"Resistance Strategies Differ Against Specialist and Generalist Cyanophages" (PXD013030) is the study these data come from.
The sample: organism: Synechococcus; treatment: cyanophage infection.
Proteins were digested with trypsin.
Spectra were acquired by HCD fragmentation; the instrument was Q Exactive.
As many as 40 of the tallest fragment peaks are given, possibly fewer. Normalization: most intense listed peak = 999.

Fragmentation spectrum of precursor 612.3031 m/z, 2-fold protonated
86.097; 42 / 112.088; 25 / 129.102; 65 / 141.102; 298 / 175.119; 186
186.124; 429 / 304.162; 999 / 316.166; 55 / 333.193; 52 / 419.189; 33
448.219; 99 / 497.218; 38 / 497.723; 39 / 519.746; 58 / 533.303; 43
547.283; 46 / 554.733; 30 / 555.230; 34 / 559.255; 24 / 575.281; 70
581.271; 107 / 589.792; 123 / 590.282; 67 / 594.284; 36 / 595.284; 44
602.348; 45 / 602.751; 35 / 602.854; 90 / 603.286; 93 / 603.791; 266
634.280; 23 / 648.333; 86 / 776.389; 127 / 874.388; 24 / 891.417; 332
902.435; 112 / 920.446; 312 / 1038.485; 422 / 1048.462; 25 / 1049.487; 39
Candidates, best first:
* [+57.0215]-KFDQTKDER, probability 50%
* K[+57.0215]FDQTKDER, probability 40%
The doubt is over which residue is modified.
Measured neutral mass: 1222.592 Da
Peak labels (best match): 112.088 [Imm-R-NH3], 175.119 [y_1], 186.124 [b_1], 304.162 [y_2], 316.166 [b_2-NH3], 333.193 [b_2], 419.189 [y_3], 448.219 [b_3], 519.746 [y_8²⁺], 547.283 [y_4], 559.255 [b_4-NH3], 603.791 [precursor-NH3²⁺], 648.333 [y_5], 776.389 [y_6], 874.388 [y_7-NH3], 891.417 [y_7], 902.435 [b_7-H2O], 920.446 [b_7], 1038.485 [y_8], 1049.487 [b_8]